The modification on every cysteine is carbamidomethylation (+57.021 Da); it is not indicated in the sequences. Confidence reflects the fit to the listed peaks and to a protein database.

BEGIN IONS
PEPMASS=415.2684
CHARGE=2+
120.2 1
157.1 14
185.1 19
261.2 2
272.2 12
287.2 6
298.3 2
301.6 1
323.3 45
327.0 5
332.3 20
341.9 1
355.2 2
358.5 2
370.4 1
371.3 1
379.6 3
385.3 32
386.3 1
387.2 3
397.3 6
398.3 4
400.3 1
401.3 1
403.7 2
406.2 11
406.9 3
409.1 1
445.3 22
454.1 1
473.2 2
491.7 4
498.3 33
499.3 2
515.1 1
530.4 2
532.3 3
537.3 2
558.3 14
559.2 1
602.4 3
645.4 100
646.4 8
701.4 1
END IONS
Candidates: {"ALFLIPR": "uncertain, 50%", "ALLFIPR": "outside chance, 30%"}
Observed mass: 828.522 Da
Fragment annotation, assuming the first: 645.4 (y5) | 323.3 (y5(2+)) | 498.3 (y4) | 385.3 (y3) | 445.3 (b4) | 332.3 (b3) | 185.1 (b2) | 558.3 (b5) | 157.1 (a2 or y1-H2O) | 272.2 (y2) | 406.2 (precursor-H2O(2+)) | 646.4 (y5 isotope) | 499.3 (y4 isotope) | 559.2 (b5 isotope) | 386.3 (y3 isotope)

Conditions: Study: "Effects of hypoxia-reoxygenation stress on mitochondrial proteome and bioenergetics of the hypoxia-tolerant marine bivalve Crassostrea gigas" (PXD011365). Sample species: Magallana gigas. Sample details: material: gill mitochondria; extract: phosphoprotein-enriched mitochondrial proteins. Protease used: trypsin. Fragment masses are of low resolution, good to about 0.5 m/z.